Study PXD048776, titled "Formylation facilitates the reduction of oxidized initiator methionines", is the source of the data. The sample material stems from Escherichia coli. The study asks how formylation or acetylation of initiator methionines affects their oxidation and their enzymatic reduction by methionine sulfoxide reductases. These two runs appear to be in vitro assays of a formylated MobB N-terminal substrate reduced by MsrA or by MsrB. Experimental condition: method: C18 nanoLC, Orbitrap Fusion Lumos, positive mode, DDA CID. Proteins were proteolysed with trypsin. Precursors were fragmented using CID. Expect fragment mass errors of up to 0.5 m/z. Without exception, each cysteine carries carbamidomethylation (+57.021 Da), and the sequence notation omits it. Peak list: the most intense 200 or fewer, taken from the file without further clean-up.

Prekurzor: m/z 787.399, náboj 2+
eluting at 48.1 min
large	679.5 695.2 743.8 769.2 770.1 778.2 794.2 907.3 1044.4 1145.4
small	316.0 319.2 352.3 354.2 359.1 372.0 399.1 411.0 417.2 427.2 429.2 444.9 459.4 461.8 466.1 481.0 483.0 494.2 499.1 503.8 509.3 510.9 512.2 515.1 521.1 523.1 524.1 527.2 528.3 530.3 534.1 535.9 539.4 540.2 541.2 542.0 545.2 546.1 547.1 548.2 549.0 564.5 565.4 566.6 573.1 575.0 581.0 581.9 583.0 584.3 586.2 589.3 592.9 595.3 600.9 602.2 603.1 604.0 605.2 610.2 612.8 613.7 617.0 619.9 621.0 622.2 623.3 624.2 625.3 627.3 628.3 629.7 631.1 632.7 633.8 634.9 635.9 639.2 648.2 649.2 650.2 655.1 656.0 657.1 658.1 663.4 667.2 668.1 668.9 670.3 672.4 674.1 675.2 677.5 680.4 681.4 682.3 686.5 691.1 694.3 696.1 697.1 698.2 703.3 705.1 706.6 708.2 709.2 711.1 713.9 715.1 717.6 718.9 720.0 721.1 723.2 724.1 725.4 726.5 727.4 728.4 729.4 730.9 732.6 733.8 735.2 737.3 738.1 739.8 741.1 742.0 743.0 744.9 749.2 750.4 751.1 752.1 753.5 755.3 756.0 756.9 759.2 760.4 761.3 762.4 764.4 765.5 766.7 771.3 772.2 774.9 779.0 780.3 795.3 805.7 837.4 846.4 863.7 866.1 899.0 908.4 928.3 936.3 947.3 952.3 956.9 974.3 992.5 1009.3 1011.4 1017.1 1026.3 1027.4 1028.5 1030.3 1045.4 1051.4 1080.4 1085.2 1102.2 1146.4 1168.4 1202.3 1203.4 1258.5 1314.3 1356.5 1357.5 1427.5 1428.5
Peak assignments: 494.2 y4; 737.3 y6 +NE; 794.2 y7 +G; 907.3 y8 +I; 1044.4 y9 +H; 523.1 y9^2; 1145.4 y10 +T; 573.1 y10^2; 1258.5 y11 +L; 629.7 y11^2; 679.5 y12^2 +V; 743.8 y13^2 +E; 316.0 b3 +SEV; 429.2 b4 +L; 667.2 b6 +TH; 780.3 b7 +I; 837.4 b8 +G; 1080.4 b10 +NE; 1356.5 b12 +M(diox)L; 1427.5 b13 +A; 605.2 y5-H2O; 1027.4 y9-NH3; 649.2 b6-H2O; 639.2 a6; 778.2 p-H2O^2; 650.2 b6-H2O iso1; 668.1 b6 iso1; 738.1 y6 iso1; 795.3 y7 iso1; 908.4 y8 iso1; 1045.4 y9 iso1; 1146.4 y10 iso1; 1428.5 b13 iso1
Suggested sequence: SEVLTHIGNEM(diox)LAK 0.90
Modified residues: dioxidation on M11
Matched intensity: 32%
Bonds covered: 11 of 13
From protein: PTS system galactitol-specific EIIA component (gatA, P69814)
Taxon: Escherichia coli
Precursor neutral mass: 1572.783 Da
Residues whose order the peaks leave open: N9-E10, M11-L12